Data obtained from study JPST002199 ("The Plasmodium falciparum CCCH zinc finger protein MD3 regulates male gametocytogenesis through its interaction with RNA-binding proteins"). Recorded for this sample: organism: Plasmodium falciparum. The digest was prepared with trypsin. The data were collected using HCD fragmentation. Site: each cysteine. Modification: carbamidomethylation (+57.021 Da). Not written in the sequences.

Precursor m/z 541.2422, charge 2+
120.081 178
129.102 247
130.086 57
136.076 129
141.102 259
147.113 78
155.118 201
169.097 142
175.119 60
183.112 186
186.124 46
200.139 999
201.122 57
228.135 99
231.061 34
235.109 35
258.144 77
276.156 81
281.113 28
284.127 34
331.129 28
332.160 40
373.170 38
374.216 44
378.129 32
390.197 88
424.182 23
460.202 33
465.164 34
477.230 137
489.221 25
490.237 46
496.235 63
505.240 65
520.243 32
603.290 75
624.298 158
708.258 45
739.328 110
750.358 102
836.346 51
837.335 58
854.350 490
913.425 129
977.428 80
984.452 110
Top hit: NIDDFSNEK (prob. 99%)
Mods: none
Elemental formula: C45H68N12O19
Monoisotopic mass: 1080.4724 Da
Error: -2.3 ppm
Intensity explained: 59%
Bond coverage: 7 of 8
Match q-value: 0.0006
Measured neutral mass: 1080.470 Da
Residues the ladder does not order: N1-I2
Identified fragments:
* 200.139 = a2
* 854.350 = y7
* 129.102 = y1-H2O
* 120.081 = Imm-F
* 624.298 = y5
* 477.230 = y4
* 739.328 = y6
* 228.135 = b2
* 390.197 = y3
* 276.156 = y2
* 147.113 = y1
* 258.144 = y2-H2O
* 130.086 = y1-NH3
* 836.346 = y7-H2O
* 373.170 = y3-NH3
* 235.109 = internal FS
* 231.061 = internal DD
* 465.164 = internal DDFS
* 460.202 = y4-NH3
* 378.129 = internal DDF